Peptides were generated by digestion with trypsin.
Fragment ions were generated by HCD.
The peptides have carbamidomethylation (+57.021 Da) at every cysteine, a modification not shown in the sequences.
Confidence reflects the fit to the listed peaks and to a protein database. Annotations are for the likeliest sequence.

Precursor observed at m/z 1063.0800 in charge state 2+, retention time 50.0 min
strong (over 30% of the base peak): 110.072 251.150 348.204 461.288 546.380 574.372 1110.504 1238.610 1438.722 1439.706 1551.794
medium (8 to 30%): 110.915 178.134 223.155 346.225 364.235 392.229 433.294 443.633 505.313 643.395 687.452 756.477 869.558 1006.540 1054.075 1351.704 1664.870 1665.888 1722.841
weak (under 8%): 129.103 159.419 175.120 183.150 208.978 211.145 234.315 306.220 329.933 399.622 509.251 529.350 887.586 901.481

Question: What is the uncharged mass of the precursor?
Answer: (m/z − 1.00728) × 2 = 2124.145 Da.

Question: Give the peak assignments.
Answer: [(175.120, "y1"), (1110.504, "y9"), (1238.610, "y10"), (1351.704, "y11"), (1438.722, "y12"), (1551.794, "y13"), (1664.870, "y14"), (901.481, "y15^2"), (1006.540, "y17^2"), (211.145, "b2"), (461.288, "b4"), (574.372, "b5"), (687.452, "b6"), (887.586, "b8"), (306.220, "b3-H2O"), (756.477, "b7-H2O"), (869.558, "b8-H2O"), (183.150, "a2"), (433.294, "a4"), (546.380, "a5"), (1054.075, "precursor-H2O^2"), (223.155, "internal LH-CO"), (251.150, "internal LH"), (348.204, "internal PLH"), (364.235, "internal LHI"), (110.072, "imm. H")]

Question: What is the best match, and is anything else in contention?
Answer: IPLHIISIKPSTMWFGER (fairly confident)

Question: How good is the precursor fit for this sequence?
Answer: From the calculated m/z, 1063.0850, an error of -4.7 ppm follows.

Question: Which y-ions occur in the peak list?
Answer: y1, y9, y10, y11, y12, y13, y14, y15 and y17.

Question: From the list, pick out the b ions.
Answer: b2, b4, b5, b6 and b8.

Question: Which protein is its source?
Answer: Protein artemis (DCLRE1C, Q96SD1), residues 280 to 297.